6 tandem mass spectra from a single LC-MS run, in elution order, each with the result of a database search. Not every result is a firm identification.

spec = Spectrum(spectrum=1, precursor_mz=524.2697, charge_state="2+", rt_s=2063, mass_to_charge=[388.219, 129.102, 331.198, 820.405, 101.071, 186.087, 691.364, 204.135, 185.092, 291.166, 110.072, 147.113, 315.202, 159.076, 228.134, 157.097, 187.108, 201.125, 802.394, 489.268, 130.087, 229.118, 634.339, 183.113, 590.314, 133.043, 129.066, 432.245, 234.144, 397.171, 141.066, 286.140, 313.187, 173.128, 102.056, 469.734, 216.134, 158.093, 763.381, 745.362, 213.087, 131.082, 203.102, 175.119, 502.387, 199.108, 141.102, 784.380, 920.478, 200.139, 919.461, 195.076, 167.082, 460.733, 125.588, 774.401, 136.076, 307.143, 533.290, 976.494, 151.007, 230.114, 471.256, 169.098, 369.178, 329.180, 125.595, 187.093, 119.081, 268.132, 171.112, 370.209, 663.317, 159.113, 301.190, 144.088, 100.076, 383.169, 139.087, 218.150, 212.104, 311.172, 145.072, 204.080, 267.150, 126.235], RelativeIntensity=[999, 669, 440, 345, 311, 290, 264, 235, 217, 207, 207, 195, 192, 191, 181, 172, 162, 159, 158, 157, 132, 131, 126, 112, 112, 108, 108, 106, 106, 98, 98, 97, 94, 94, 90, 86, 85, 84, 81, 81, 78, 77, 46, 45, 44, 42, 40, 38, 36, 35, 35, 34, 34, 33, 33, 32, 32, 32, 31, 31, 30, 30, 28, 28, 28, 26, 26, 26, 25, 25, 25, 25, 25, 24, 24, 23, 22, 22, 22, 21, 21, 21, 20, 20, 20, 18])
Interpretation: AGVE(+57.02)TTTPSK (0.55)
Labelled peaks: 101.071 (a(2)+), 129.066 (b(2)+), 129.102 (y(1)-H2O+), 130.087 (y(1)-NH3+), 147.113 (y(1)+), 200.139 (a(3)+), 216.134 (y(2)-H2O+), 228.134 (b(3)+), 234.144 (y(2)+), 267.150 (y(5)++), 268.132 (int. TPS-H2O), 286.140 (int. TPS), 313.187 (y(3)-H2O+), 331.198 (y(3)+), 432.245 (y(4)+), 533.290 (y(5)+), 634.339 (y(6)+), 802.394 (y(7)-H2O+), 820.405 (y(7)+), 976.494 (y(9)+)

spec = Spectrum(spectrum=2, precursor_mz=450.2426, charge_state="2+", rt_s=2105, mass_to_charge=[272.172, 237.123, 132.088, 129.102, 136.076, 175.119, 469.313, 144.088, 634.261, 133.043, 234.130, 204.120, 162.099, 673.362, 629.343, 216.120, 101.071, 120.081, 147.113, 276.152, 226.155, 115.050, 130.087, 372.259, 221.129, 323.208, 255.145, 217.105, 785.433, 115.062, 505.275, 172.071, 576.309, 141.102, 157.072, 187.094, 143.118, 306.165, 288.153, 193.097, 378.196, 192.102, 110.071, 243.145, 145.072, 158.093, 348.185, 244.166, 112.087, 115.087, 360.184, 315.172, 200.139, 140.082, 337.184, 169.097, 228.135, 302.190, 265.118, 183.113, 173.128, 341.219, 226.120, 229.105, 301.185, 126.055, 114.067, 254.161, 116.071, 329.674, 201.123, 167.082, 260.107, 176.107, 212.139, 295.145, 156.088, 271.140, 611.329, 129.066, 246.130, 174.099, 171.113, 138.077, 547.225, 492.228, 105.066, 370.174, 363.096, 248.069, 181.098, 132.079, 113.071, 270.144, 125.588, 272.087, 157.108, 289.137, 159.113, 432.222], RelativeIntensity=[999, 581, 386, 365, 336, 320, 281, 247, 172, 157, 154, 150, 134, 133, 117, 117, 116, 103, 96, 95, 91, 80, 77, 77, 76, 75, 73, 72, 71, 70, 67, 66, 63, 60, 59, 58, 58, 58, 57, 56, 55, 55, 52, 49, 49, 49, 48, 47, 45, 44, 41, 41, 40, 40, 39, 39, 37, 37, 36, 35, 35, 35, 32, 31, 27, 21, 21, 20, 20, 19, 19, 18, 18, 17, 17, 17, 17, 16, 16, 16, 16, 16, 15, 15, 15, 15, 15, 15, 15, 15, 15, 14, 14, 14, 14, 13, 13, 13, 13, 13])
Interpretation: (+43.01)-AGVC(+57.02)PPKK (0.35)
Labelled peaks: 115.050 (b(1)+), 129.102 (y(1)-H2O+), 130.087 (y(1)-NH3+), 133.043 (immonium C(cam)), 147.113 (y(1)+), 172.071 (b(2)+), 243.145 (a(3)+), 271.140 (b(3)+), 315.172 (y(5)++), 372.259 (y(3)+), 469.313 (y(4)+), 629.343 (y(5)+), 785.433 (y(7)+)

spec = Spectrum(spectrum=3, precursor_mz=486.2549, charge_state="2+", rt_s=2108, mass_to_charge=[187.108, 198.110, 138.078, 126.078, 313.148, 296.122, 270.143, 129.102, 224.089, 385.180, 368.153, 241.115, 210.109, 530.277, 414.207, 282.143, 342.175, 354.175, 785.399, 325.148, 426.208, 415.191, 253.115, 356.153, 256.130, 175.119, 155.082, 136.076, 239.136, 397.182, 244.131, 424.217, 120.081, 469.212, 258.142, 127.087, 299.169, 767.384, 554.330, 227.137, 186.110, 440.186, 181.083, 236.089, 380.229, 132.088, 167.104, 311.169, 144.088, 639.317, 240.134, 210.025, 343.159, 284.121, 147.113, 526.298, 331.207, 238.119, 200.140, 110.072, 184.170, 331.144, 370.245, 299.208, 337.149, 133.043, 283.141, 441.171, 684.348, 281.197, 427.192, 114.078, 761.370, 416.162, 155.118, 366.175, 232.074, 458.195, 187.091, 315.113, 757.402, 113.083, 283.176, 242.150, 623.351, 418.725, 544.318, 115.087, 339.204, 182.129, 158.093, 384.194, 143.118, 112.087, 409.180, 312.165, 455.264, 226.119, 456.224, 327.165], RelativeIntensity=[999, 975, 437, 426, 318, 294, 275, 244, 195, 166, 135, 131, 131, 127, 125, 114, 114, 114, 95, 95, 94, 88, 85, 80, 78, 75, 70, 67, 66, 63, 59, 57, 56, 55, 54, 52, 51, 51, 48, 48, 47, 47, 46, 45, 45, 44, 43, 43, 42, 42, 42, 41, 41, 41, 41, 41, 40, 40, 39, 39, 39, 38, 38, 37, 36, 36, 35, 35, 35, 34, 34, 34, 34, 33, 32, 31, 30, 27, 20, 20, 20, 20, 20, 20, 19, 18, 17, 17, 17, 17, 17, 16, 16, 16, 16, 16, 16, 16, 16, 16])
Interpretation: KAVAC(+57.02)PGTPA (0.98)
Mods: carbamidomethylation on C5 | From protein: Mucin-5B (MUC5B, Q9HC84) | Location: 1298-1307
Labelled peaks: 133.043 (immonium C(cam)), 182.129 (b(2)-H2O+), 187.108 (y(2)+), 200.140 (b(2)+), 238.119 (int. PGT-H2O), 242.150 (int. AVA), 256.130 (int. PGT), 270.143 (y(3)-H2O+), 281.197 (b(3)-H2O+), 299.208 (b(3)+), 315.113 (int. C(+57.02)PG), 327.165 (y(4)-H2O+), 331.144 (int. VAC(+57.02)), 370.245 (b(4)+), 384.194 (b(8)-H2O++), 416.162 (int. C(+57.02)PGT), 424.217 (y(5)-H2O+), 530.277 (b(5)+), 684.348 (b(7)+), 757.402 (a(8)+), 767.384 (b(8)-H2O+), 785.399 (b(8)+)

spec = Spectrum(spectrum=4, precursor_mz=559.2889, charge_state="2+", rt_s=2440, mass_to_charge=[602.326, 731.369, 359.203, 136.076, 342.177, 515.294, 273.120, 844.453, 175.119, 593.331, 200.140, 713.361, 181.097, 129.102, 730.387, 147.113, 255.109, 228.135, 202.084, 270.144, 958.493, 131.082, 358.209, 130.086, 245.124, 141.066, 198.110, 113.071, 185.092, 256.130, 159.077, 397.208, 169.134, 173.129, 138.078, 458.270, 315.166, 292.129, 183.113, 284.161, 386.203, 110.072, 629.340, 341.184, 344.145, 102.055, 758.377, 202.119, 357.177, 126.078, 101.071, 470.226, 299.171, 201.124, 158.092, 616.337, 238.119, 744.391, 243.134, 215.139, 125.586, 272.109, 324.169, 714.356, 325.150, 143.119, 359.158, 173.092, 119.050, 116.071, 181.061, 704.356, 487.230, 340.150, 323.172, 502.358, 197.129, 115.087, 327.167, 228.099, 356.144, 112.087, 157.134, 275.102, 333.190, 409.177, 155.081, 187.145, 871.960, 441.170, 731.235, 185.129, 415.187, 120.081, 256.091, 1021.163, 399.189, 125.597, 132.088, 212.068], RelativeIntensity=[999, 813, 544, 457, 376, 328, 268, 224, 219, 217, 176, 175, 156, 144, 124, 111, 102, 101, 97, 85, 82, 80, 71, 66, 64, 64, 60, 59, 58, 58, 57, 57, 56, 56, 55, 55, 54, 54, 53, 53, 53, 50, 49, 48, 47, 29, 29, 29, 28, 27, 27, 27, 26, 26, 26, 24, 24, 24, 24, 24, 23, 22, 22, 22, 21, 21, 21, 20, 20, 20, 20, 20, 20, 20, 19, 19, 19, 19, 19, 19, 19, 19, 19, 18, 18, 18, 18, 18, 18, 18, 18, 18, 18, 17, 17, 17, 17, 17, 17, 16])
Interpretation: GSQLEDQALR via the M+1 peak (0.35)
Labelled peaks: 101.071 (immonium Q), 102.055 (immonium E), 112.087 (immonium R-NH3), 158.092 (y(1)-NH3+), 175.119 (y(1)+), 245.124 (a(3)+), 255.109 (b(3)-H2O+), 256.091 (b(3)-NH3+), 273.120 (b(3)+), 358.209 (a(4)+), 386.203 (b(4)+), 602.326 (y(5)+), 713.361 (y(6)-H2O+), 731.369 (y(6)+), 844.453 (y(7)+)

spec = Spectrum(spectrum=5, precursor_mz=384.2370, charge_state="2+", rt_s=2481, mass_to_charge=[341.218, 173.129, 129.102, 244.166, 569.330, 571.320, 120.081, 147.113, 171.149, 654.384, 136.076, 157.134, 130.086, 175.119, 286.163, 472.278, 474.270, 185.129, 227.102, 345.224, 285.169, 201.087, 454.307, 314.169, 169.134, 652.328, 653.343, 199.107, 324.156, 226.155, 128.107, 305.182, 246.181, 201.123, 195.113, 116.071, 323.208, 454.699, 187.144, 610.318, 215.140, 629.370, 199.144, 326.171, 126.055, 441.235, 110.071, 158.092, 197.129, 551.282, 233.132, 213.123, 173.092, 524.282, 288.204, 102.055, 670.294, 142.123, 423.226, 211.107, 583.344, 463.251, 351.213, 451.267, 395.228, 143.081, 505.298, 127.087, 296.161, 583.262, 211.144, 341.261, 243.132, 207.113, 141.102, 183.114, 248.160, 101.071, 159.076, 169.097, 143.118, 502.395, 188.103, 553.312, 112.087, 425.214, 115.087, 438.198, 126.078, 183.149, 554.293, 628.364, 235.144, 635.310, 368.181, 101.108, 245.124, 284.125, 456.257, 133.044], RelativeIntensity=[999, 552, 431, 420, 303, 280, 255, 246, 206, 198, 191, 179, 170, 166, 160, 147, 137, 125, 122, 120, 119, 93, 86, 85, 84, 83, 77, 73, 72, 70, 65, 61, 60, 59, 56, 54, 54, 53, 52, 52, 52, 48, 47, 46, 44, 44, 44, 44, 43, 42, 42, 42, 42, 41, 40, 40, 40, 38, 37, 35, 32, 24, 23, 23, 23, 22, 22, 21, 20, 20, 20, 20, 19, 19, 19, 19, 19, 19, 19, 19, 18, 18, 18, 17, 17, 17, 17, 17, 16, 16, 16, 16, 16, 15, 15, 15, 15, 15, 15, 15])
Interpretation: IAELPPK (0.99)
Mods: none
Labelled peaks: 101.108 (immonium K), 102.055 (immonium E), 129.102 (y(1)-H2O+), 130.086 (y(1)-NH3+), 147.113 (y(1)+), 157.134 (a(2)+), 185.129 (b(2)+), 226.155 (y(2)-H2O+), 244.166 (y(2)+), 296.161 (b(3)-H2O+), 314.169 (b(3)+), 323.208 (y(3)-H2O+), 341.218 (y(3)+), 454.307 (y(4)+), 583.344 (y(5)+), 654.384 (y(6)+)

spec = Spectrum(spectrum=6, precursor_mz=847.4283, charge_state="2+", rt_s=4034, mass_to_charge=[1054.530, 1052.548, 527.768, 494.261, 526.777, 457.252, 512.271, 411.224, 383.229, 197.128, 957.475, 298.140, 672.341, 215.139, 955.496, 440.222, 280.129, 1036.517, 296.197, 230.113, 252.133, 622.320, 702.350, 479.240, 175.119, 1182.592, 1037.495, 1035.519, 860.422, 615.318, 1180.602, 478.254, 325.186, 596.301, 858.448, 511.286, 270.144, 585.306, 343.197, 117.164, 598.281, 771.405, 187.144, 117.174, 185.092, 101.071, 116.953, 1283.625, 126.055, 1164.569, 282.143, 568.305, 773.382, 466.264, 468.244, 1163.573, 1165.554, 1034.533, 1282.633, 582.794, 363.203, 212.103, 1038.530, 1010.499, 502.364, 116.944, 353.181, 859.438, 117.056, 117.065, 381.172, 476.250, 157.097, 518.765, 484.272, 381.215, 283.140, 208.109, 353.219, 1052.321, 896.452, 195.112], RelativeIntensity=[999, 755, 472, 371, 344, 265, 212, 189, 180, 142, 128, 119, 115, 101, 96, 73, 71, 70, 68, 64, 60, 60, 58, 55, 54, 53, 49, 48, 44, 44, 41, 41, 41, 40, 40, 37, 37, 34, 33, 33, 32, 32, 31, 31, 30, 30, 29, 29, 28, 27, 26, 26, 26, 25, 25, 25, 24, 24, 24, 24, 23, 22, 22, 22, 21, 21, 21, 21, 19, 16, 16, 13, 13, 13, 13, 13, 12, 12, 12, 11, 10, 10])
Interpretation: no peptide assigned

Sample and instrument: Species in the dataset: Mycobacterium tuberculosis and Homo sapiens. Proteomic survey of sputum and blood plasma from people with active tuberculosis, latent tuberculosis and healthy individuals, aiming to find biomarkers that distinguish infection outcomes. Proteins digested by filter-aided sample preparation (FASP) with trypsin; shotgun LC-MS/MS on an Ultimate 3000 nano-LC coupled to a Q Exactive mass spectrometer, data-dependent acquisition. Experimental condition: extract: FASP tryptic digest. Proteins were digested with trypsin. The measurements used Q Exactive as the mass spectrometer and HCD for fragmentation.